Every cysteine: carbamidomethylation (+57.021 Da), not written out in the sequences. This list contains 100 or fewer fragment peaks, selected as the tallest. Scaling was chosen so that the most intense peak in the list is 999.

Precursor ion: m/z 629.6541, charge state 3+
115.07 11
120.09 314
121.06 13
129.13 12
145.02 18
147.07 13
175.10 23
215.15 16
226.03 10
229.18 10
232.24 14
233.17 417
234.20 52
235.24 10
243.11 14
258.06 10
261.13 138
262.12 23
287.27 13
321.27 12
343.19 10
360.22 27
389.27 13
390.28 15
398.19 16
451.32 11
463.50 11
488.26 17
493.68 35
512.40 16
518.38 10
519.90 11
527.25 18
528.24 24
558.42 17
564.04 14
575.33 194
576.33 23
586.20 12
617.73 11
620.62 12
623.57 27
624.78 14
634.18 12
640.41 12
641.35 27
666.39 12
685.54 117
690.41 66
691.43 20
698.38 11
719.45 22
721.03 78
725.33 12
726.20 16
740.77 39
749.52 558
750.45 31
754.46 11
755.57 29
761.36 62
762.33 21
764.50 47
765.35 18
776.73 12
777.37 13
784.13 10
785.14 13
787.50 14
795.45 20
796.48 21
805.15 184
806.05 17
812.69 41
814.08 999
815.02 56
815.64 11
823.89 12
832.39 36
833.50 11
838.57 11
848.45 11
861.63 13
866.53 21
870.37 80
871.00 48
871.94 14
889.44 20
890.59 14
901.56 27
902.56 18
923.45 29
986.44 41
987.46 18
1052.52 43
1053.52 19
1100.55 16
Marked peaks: 175.10 [y1+]; 360.22 [y3+]; 575.33 [y5+]; 690.41 [y6+]; 761.36 [y7+]; 832.39 [y8+]; 889.44 [y9+]; 986.44 [y10+]; 493.68 [y10++]; 685.54 [y13++]; 721.03 [y14++]; 749.52 [y15++]; 814.08 [y16++]; 870.37 [y17++]; 261.13 [b2+]; 901.56 [b8+]; 528.24 [b10++]; 764.50 [b15++]; 805.15 [y16-H2O++]; 755.57 [b15-H2O++]; 233.17 [a2+]; 120.09 [F immonium]; 576.33 [y5+ iso1]; 762.33 [y7+ iso1]; 833.50 [y8+ iso1]; 890.59 [y9+ iso1]; 902.56 [b8+ iso1]; 987.46 [y10+ iso1]
Leading candidate: FLEGALRNPGAADSQQGR (99%)
Formula: C79H127N27O27
Calculated monoisotopic mass: 1885.9395 Da
Stretches of unproven order: L6-N8, S14-Q15, Q16-G17

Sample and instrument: Species listed for the study: Rhizobium sp. Leaf68 and Sphingomonas sp. Leaf257. Digestion of the proteins employed trypsin. For these measurements the instrument was Orbitrap Fusion and fragmentation was done by HCD. MS2 resolution: low (0.5 m/z tolerance).